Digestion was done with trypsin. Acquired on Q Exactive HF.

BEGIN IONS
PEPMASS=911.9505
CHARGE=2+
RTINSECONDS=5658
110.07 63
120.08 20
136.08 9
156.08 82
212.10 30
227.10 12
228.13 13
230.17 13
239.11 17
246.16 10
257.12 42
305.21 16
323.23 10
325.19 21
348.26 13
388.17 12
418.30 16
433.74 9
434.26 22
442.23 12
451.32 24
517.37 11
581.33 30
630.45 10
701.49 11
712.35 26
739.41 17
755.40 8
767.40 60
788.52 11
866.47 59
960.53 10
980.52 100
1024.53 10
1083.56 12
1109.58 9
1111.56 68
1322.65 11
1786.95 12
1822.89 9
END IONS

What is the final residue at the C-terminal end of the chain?
Histidine (H)

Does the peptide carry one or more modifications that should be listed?
Yep: a TMTpro tag on the N-terminus.

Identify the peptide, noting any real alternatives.
[TMTpro]-EFWVNMPNLMTH, high, 99%

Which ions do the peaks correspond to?
110.07  H immonium
120.08  F immonium
156.08  y1
212.10  int. PN
228.13  int. NL
239.11  y2-18
257.12  y2
305.21  cleaved tag
325.19  int. PNL
388.17  y3
434.26  b1
581.33  b2
712.35  y6
739.41  a3
767.40  b3
866.47  b4
980.52  b5
1083.56  a6
1111.56  b6
1322.65  b8
1822.89  p

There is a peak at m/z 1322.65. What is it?
The peak at m/z 1322.65 belongs to b8, i.e. the first 8 residues (EFWVNMPN), charge 1+.

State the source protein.
SH3-containing GRB2-like protein 3-interacting protein 1 (Sgip1, P0DJJ3), residues 643 to 654 (other genes whose proteins hold it: 1).

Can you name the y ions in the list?
y1, y2, y3 and y6.